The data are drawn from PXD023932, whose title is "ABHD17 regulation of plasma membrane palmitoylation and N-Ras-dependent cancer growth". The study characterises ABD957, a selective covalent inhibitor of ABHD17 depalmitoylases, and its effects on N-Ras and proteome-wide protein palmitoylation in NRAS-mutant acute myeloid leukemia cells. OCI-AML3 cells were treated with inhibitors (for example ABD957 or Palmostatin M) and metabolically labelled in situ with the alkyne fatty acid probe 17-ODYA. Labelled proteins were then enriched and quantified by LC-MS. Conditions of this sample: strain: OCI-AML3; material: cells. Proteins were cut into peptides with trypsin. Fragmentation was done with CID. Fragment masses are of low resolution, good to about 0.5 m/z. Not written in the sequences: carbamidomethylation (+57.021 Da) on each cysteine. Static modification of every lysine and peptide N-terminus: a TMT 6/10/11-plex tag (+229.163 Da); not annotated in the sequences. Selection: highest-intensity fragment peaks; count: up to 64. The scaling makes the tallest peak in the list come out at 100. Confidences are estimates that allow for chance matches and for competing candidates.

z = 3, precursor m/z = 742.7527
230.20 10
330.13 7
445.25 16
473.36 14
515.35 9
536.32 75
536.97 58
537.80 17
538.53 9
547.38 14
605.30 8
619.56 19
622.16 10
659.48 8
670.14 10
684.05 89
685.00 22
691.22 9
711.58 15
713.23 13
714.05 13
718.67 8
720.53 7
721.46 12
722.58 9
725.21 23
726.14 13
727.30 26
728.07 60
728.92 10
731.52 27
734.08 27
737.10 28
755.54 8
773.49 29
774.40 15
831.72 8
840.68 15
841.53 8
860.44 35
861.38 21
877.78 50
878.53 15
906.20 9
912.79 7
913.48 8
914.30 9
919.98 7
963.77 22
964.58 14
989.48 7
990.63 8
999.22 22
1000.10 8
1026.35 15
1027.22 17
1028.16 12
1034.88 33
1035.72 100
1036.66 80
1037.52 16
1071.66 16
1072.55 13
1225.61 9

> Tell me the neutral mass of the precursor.
Multiplying (m/z − 1.00728) by 3 gives a neutral mass of 2225.236 Da.

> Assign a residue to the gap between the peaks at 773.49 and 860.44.
Gap of 86.95 observed, consistent with residue mass 87.03 for serine (S).

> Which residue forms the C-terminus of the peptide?
Lysine, written K.

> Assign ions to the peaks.
y3 = 547.38 | y5 = 773.49 | y6 = 860.44 | y7 = 989.48 | y11²⁺ = 877.78 | y12²⁺ = 913.48 | y13²⁺ = 963.77 | b3 = 473.36 | b7²⁺ = 619.56 | b8²⁺ = 684.05 | b9²⁺ = 727.30 | b11²⁺ = 840.68 | y4-NH3 = 659.48 | b11-H2O²⁺ = 831.72 | a3 = 445.25 | precursor-H2O³⁺ = 737.10 | y5 13C = 774.40 | y6 13C = 861.38

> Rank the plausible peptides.
ATAPFKYESPENGK
Estimated confidence: very high, 99%
Other contenders: none

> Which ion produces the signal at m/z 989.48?
The identity of the m/z 989.48 peak is y7: the last 7 residues (ESPENGK), charge 1+.

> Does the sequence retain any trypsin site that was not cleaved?
Yes: after K6 (1 in all).

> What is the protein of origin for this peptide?
Myeloid cell nuclear differentiation antigen (MNDA, P41218), residues 219 to 232.